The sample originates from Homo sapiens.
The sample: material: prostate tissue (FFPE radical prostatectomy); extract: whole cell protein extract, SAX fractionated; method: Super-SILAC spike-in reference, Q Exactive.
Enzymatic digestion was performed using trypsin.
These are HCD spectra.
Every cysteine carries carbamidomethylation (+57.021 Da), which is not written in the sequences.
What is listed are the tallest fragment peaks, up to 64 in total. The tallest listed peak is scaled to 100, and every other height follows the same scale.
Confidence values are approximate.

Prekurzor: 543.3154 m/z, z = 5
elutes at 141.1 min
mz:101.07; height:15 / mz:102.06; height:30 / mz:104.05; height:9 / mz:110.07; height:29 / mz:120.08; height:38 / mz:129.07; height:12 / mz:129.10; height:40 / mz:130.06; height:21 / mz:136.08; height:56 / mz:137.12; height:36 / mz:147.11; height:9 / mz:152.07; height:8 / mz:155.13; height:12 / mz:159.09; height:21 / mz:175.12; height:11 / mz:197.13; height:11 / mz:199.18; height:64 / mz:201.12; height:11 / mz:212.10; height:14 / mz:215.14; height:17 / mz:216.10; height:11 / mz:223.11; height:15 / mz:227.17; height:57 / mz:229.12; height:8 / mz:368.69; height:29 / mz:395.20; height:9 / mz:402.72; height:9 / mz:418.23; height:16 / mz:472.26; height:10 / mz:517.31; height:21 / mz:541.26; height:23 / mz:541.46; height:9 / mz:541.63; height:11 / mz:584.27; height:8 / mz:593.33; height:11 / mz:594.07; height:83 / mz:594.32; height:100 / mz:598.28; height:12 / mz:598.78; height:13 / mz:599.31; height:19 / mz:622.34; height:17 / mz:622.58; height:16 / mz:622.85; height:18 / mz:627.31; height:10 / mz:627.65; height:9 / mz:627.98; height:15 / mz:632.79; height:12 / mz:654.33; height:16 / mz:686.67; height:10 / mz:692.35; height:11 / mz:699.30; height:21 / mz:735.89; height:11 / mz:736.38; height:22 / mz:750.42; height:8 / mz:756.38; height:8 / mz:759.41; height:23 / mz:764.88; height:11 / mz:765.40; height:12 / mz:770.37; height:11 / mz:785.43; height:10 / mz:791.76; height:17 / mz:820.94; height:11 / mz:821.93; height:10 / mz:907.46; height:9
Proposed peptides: {"LLLPGELAKHAVSEGTKAVTKYTSAK": "90%"}
Modified residues: none; Theoretical neutral mass: 2711.5222 Da; Precursor mass error: +6.8 ppm; Share of listed intensity explained: 31%; Bonds covered: 8 of 25
Ions assigned:
147.11 → y1
735.89 → y14^2
785.43 → y15^2
820.94 → y16^2
593.33 → y17^3
759.41 → y22^3
791.76 → y23^3
227.17 → b2
129.10 → y1-H2O
201.12 → y2-NH3
199.18 → a2
395.20 → internal HAVS
102.06 → imm E
110.07 → imm H
136.08 → imm Y